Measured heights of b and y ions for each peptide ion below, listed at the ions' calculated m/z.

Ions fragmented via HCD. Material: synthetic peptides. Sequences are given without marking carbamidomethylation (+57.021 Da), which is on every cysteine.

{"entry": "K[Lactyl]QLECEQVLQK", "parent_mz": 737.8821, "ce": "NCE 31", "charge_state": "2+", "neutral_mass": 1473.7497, "peakList": {"147.113": [43.51, "y1"], "275.171": [32.01, "y2"], "329.182": [100.00, "b2"], "388.255": [43.55, "y3"], "430.695": [0.81, "b6++"], "442.266": [28.76, "b3"], "487.324": [20.96, "y4"], "571.309": [10.44, "b4"], "615.382": [13.94, "y5"], "744.425": [8.58, "y6"], "1146.582": [3.58, "y9"]}}

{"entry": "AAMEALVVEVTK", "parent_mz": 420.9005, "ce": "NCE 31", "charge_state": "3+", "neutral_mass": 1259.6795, "peakList": {"143.081": [10.94, "b2"], "147.113": [34.91, "y1"], "248.160": [42.68, "y2"], "274.122": [12.94, "b3"], "288.174": [6.40, "y5++"], "337.708": [6.60, "y6++"], "347.229": [31.54, "y3"], "474.202": [25.10, "b5"], "476.271": [36.69, "y4"], "494.290": [1.54, "y9++"], "575.340": [100.00, "y5"], "587.286": [24.13, "b6"], "674.408": [45.51, "y6"], "686.354": [3.99, "b7"], "787.492": [11.08, "y7"], "858.529": [6.17, "y8"], "914.465": [0.95, "b9"], "987.572": [0.63, "y9"]}}

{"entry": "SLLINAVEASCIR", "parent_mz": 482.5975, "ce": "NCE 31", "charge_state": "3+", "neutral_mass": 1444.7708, "peakList": {"175.119": [18.65, "y1"], "201.123": [30.96, "b2"], "224.620": [0.65, "y3++"], "268.136": [5.93, "y4++"], "288.203": [11.52, "y2"], "303.655": [1.12, "y5++"], "314.207": [19.65, "b3"], "417.711": [1.40, "y7++"], "427.292": [4.21, "b4"], "448.234": [15.41, "y3"], "510.251": [1.22, "y9++"], "535.266": [36.99, "y4"], "541.334": [6.65, "b5"], "606.303": [53.42, "y5"], "612.372": [21.04, "b6"], "623.335": [1.48, "y11++"], "679.877": [0.17, "y12++"], "711.440": [3.12, "b7"], "735.345": [100.00, "y6"], "834.414": [9.95, "y7"], "840.483": [1.49, "b8"], "905.451": [5.19, "y8"], "911.520": [0.27, "b9"], "1019.494": [7.90, "y9"], "1132.578": [0.05, "y10"]}}

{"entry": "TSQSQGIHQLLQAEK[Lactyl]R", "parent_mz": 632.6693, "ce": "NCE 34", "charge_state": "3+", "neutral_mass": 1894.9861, "peakList": {"175.119": [23.74, "y1"], "189.087": [1.80, "b2"], "288.161": [1.66, "y4++"], "352.190": [1.80, "y5++"], "375.235": [31.20, "y2"], "408.732": [2.79, "y6++"], "465.274": [1.36, "y7++"], "504.278": [21.53, "y3"], "575.315": [60.01, "y4"], "703.373": [100.00, "y5"], "790.431": [6.85, "y13++"], "816.457": [93.85, "y6"], "839.401": [2.21, "b8"], "861.444": [3.32, "b15++"], "929.541": [34.42, "y7"], "1057.600": [27.78, "y8"]}}

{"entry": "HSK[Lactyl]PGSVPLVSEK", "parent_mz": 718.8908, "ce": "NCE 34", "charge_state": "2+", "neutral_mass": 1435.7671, "peakList": {"147.113": [48.80, "y1"], "225.098": [48.56, "b2"], "363.187": [42.46, "y3"], "425.214": [46.83, "b3"], "431.725": [16.25, "b8++"], "462.256": [14.43, "y4"], "672.393": [75.29, "y6"], "765.389": [33.23, "b7"], "771.461": [7.25, "y7"], "858.493": [7.24, "y8"], "862.442": [11.96, "b8"], "915.515": [8.25, "y9"], "975.526": [16.83, "b9"], "1012.567": [100.00, "y10"], "1074.594": [16.30, "b10"], "1212.683": [10.20, "y11"]}}

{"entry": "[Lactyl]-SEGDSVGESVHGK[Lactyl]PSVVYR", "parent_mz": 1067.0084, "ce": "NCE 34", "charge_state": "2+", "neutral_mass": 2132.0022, "peakList": {"175.119": [30.54, "y1"], "289.103": [12.09, "b2"], "338.182": [14.71, "y2"], "346.124": [17.22, "b3"], "437.251": [16.70, "y3"], "461.151": [21.29, "b4"], "536.319": [4.29, "y4"], "548.183": [25.39, "b5"], "557.804": [25.56, "y9++"], "623.351": [7.28, "y5"], "647.252": [9.32, "b6"], "650.854": [8.17, "y11++"], "704.273": [7.30, "b7"], "715.375": [3.91, "y12++"], "720.404": [100.00, "y6"], "743.886": [14.88, "y13++"], "793.420": [4.14, "y14++"], "833.316": [4.04, "b8"], "836.936": [12.35, "y15++"], "920.520": [17.98, "y7"], "922.961": [4.03, "y17++"], "977.541": [99.37, "y8"], "1114.600": [63.13, "y9"], "1156.475": [17.15, "b11"], "1213.497": [6.91, "b12"], "1213.669": [11.40, "y10"], "1300.701": [25.46, "y11"], "1413.613": [12.72, "b13"], "1429.743": [7.65, "y12"], "1486.765": [48.54, "y13"], "1585.833": [6.30, "y14"], "1672.865": [4.70, "y15"]}}

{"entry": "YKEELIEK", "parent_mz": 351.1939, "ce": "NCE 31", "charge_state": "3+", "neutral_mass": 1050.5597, "peakList": {"138.581": [0.21, "y2++"], "146.586": [0.53, "b2++"], "147.113": [100.00, "y1"], "195.123": [20.72, "y3++"], "211.108": [3.27, "b3++"], "251.665": [5.92, "y4++"], "275.629": [8.40, "b4++"], "276.155": [63.82, "y2"], "292.166": [19.91, "b2"], "332.171": [6.46, "b5++"], "389.239": [91.55, "y3"], "421.208": [10.63, "b3"], "444.755": [35.21, "y7++"], "453.234": [1.19, "b7++"], "502.324": [22.58, "y4"], "550.251": [32.54, "b4"], "631.366": [6.21, "y5"], "663.335": [16.53, "b5"], "760.409": [6.75, "y6"], "776.419": [0.18, "b6"]}}

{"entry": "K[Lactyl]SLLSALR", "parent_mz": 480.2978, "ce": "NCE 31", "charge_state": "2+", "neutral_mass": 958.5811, "peakList": {"175.119": [99.07, "y1"], "288.155": [47.78, "b2"], "288.203": [15.94, "y2"], "301.181": [0.41, "b5++"], "359.240": [9.82, "y3"], "401.239": [58.06, "b3"], "446.272": [94.63, "y4"], "514.324": [7.92, "b4"], "559.356": [69.14, "y5"], "672.393": [2.33, "b6"], "672.440": [97.17, "y6"], "759.472": [100.00, "y7"]}}

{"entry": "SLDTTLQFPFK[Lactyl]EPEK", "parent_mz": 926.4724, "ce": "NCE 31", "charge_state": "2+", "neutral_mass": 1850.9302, "peakList": {"147.113": [11.37, "y1"], "201.123": [27.34, "b2"], "316.150": [32.86, "b3"], "373.208": [75.20, "y3"], "417.198": [7.70, "b4"], "502.251": [14.58, "y4"], "518.246": [8.87, "b5"], "631.330": [4.17, "b6"], "667.853": [1.20, "y10++"], "702.367": [16.37, "y5"], "740.372": [1.79, "b12++"], "759.388": [7.27, "b7"], "826.414": [1.82, "y13++"], "849.435": [19.42, "y6"], "853.420": [0.65, "b14++"], "906.457": [6.38, "b8"], "946.488": [100.00, "y7"], "1093.556": [61.13, "y8"], "1221.615": [19.52, "y9"], "1334.699": [15.23, "y10"], "1435.747": [8.95, "y11"], "1479.737": [0.65, "b12"], "1536.794": [2.63, "y12"], "1651.821": [0.28, "y13"]}}

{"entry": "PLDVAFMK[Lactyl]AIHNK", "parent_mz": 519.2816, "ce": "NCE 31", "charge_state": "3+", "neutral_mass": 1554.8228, "peakList": {"147.113": [61.62, "y1"], "199.611": [0.45, "y3++"], "211.144": [49.61, "b2"], "261.156": [78.76, "y2"], "291.672": [11.56, "y5++"], "326.171": [100.00, "b3"], "391.730": [19.35, "y6++"], "398.215": [96.44, "y3"], "425.239": [38.87, "b4"], "457.250": [42.92, "y7++"], "487.754": [3.90, "b8++"], "496.277": [50.59, "b5"], "511.299": [33.50, "y4"], "530.784": [23.41, "y8++"], "566.303": [27.49, "y9++"], "582.336": [99.90, "y5"], "615.837": [14.36, "y10++"], "643.345": [34.25, "b6"], "648.344": [15.88, "b11++"], "673.350": [32.28, "y11++"], "729.892": [18.60, "y12++"], "774.385": [20.67, "b7"], "782.452": [81.30, "y6"], "913.492": [57.37, "y7"], "974.502": [8.56, "b8"], "1045.539": [0.70, "b9"], "1060.561": [18.12, "y8"], "1131.598": [27.10, "y9"]}}

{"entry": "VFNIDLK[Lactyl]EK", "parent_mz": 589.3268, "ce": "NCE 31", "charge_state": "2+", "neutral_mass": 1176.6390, "peakList": {"147.113": [12.21, "y1"], "247.144": [34.13, "b2"], "276.155": [13.23, "y2"], "295.181": [1.24, "y4++"], "361.187": [20.87, "b3"], "409.237": [1.55, "y6++"], "466.258": [2.23, "y7++"], "474.271": [2.08, "b4"], "476.271": [23.47, "y3"], "539.793": [0.83, "y8++"], "589.356": [100.00, "y4"], "702.382": [0.72, "b6"], "704.383": [40.48, "y5"], "817.467": [25.34, "y6"], "902.498": [0.18, "b7"], "931.509": [64.55, "y7"], "1031.541": [0.09, "b8"], "1078.578": [17.14, "y8"]}}

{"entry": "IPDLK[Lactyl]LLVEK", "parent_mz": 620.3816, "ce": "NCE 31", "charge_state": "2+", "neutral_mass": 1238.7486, "peakList": {"147.113": [18.87, "y1"], "211.144": [7.48, "b2"], "276.155": [16.22, "y2"], "326.171": [15.80, "b3"], "375.224": [17.32, "y3"], "376.731": [1.62, "b6++"], "433.273": [0.58, "b7++"], "439.255": [1.76, "b4"], "488.308": [6.06, "y4"], "547.329": [0.75, "b9++"], "563.840": [100.00, "y9++"], "601.392": [8.25, "y5"], "639.371": [12.81, "b5"], "752.455": [10.98, "b6"], "801.508": [10.57, "y6"], "865.539": [2.33, "b7"], "914.592": [13.34, "y7"], "1029.619": [24.91, "y8"], "1126.672": [13.90, "y9"]}}

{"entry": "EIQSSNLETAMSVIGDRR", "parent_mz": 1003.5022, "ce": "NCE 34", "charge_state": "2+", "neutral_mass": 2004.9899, "peakList": {"175.119": [81.64, "y1"], "243.134": [31.01, "b2"], "331.220": [100.00, "y2"], "371.193": [18.66, "b3"], "503.268": [9.09, "y4"], "553.293": [19.78, "y10++"], "659.299": [11.22, "b6"], "674.356": [11.17, "y12++"], "818.410": [21.33, "y15++"], "882.439": [18.18, "y16++"], "916.446": [8.59, "b17++"], "938.981": [30.91, "y17++"], "1004.531": [78.42, "y9"], "1073.511": [11.79, "b10"], "1105.578": [15.34, "y10"], "1675.784": [8.59, "b16"], "1831.885": [9.74, "b17"]}}

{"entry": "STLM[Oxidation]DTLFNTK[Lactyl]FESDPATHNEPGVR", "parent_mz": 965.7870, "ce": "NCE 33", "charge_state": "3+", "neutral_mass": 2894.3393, "peakList": {"175.119": [21.07, "y1"], "189.087": [8.28, "b2"], "302.171": [16.25, "b3"], "428.262": [44.29, "y4"], "449.206": [6.17, "b4"], "455.230": [4.32, "y8++"], "539.275": [33.30, "y10++"], "557.304": [4.01, "y5"], "671.347": [14.11, "y6"], "778.360": [10.60, "y14++"], "778.365": [10.60, "b7"], "808.406": [32.57, "y7"], "878.418": [9.42, "y15++"], "909.454": [19.42, "y8"], "928.942": [4.72, "y16++"], "980.491": [6.68, "y9"], "985.964": [10.41, "y17++"], "1059.498": [17.96, "y18++"], "1077.544": [100.00, "y10"], "1116.040": [8.94, "y19++"], "1192.571": [12.32, "y11"], "1279.603": [26.64, "y12"], "1340.640": [12.15, "b11"], "1408.645": [13.87, "y13"], "1555.714": [20.51, "y14"]}}